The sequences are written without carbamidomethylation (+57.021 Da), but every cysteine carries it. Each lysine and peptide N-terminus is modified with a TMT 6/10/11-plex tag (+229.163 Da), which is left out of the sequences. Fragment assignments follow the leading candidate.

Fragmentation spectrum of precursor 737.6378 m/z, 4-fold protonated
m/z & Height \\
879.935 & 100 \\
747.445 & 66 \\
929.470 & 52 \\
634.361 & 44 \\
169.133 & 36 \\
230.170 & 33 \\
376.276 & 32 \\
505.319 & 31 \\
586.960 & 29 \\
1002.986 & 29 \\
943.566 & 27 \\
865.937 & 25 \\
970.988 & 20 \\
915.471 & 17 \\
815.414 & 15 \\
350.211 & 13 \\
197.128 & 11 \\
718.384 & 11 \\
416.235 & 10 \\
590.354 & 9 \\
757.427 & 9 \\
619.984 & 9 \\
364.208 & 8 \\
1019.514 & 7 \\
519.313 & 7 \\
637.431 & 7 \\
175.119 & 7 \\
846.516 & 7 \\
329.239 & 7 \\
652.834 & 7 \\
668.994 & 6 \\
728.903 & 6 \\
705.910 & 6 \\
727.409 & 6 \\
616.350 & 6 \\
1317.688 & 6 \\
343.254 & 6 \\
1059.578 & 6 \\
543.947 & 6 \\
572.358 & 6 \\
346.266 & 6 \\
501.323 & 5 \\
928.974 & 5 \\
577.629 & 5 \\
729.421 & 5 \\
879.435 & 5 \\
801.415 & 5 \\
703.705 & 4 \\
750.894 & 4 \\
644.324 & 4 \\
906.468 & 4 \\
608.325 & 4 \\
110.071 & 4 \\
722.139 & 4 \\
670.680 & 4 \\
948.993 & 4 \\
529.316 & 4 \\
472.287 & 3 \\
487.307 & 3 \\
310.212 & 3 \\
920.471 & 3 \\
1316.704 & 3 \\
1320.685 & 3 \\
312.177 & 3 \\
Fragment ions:
m/z 879.935: b12^2+
m/z 747.445: y4
m/z 929.470: b13^2+
m/z 634.361: y3
m/z 169.133: int PV-CO
m/z 230.170: cleaved tag
m/z 376.276: y1
m/z 505.319: y2
m/z 586.960: b12^3+
m/z 1002.986: b14^2+
m/z 943.566: y6
m/z 815.414: b11^2+
m/z 197.128: int PV
m/z 590.354: b3
m/z 619.984: b13^3+
m/z 364.208: b4^2+
m/z 1019.514: b6
m/z 519.313: b2
m/z 846.516: y5
m/z 329.239: b1
m/z 652.834: b8^2+
m/z 668.994: b14^3+
m/z 727.409: b4
m/z 616.350: y3-H2O
m/z 543.947: b11^3+
m/z 750.894: b10^2+
m/z 644.324: b8-NH3^2+
m/z 110.071: immonium H
m/z 472.287: y6^2+
m/z 487.307: y2-H2O
m/z 310.212: int PVL
m/z 920.471: b13-H2O^2+
Peptide: VW[Trp->Kynurenin]AHYEERPVEEVM[Oxidation]PVLEEK [probable]
Chemical formula: C127[13C]8H209N29[15N]2O40S
Calculated monoisotopic mass: 2946.5203 Da
Error: +0.6 ppm
Intensity explained: 73%
Bonds covered: 16 of 19
Source protein: Staphylococcal nuclease domain-containing protein 1 (Snd1, Q78PY7)
Measured neutral mass: 2946.522 Da

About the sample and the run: Organisms in this study: Homo sapiens and Mus musculus. The sample: method: TMT isobaric labelling, high pH reversed-phase fractionation, nanoLC-MS/MS DDA; fraction: fraction 11. enzyme=trypsin. Note that fragmentation was by HCD.